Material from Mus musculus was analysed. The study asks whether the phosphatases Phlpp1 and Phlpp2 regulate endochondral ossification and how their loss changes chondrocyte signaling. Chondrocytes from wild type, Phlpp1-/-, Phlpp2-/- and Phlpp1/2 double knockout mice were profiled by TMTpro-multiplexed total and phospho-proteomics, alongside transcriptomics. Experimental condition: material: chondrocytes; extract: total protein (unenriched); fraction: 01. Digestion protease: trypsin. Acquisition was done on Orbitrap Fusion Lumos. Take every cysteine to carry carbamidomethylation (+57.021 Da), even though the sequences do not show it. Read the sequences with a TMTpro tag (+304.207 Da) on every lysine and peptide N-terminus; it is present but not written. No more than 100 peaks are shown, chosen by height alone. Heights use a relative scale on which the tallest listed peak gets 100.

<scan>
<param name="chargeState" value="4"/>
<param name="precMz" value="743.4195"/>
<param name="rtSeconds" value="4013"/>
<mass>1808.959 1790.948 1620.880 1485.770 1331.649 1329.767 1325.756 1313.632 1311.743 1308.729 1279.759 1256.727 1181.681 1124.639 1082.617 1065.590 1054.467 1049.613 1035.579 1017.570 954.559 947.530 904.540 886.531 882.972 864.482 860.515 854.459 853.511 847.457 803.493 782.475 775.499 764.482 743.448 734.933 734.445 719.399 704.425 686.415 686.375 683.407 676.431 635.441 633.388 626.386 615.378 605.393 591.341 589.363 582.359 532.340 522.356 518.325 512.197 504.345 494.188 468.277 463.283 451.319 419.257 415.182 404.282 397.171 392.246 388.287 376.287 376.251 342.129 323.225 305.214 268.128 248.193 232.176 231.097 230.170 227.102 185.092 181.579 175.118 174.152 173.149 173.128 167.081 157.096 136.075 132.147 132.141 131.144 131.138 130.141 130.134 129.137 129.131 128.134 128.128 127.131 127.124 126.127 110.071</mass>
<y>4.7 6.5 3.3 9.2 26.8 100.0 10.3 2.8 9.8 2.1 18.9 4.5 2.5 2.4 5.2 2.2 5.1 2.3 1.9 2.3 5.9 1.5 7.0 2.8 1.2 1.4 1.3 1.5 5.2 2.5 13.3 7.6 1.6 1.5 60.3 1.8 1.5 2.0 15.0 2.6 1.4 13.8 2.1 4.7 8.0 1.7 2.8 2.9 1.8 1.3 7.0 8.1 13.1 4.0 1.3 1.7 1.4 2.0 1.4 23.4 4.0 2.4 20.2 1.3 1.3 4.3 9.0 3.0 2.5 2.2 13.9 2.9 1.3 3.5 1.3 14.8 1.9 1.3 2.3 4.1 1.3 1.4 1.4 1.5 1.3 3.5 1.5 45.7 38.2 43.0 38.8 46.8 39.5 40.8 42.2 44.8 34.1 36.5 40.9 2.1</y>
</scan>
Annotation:
mz,ion
451.32,y1
522.36,y2
635.44,y3
764.48,y4
1049.61,y7
376.25,b1
463.28,b2
591.34,b3
719.40,b4
847.46,b5
1279.76,b6
1620.88,b9
854.46,b10 2+
1808.96,b11
504.35,y2-H2O
1790.95,b11-H2O
305.21,cleaved tag
126.13,reporter
127.12,reporter
127.13,reporter
128.13,reporter
128.13,reporter
129.13,reporter
129.14,reporter
130.13,reporter
130.14,reporter
131.14,reporter
131.14,reporter
132.14,reporter
132.15,reporter
Proposed sequence: ASQQQKPEDSTIPSTELAK
Reliability: 0.99
Modifications: only the fixed ones
Formula: C110[13C]21H219N27[15N]6O43
Mass error: -0.1 ppm
Explained intensity: 56%
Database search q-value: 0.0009
Protein match: 26S proteasome non-ATPase regulatory subunit 8 (Psmd8, Q9CX56)
Location: 322-340
Peptide ends: one end was not made by the enzyme